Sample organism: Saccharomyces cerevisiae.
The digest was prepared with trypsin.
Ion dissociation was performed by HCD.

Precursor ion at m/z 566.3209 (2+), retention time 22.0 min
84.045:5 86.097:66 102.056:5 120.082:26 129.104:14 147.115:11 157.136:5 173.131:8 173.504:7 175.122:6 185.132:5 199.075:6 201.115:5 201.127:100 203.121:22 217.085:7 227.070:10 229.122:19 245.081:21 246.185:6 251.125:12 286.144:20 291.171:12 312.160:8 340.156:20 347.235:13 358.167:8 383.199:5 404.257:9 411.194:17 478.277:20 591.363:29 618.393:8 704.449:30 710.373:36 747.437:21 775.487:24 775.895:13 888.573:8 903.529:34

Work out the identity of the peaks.
- 147.12: y1
- 291.17: y3
- 404.26: y4
- 618.39: y6
- 747.44: y7
- 903.53: y9
- 229.12: b2
- 286.14: b3
- 129.10: y1-18
- 201.13: a2
- 84.05: Imm-E-18
- 86.10: Imm-L/I
- 102.06: Imm-E

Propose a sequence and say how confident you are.
DIGVETILSGK
Probability: 99%
Competing matches: none close

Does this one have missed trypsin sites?
No.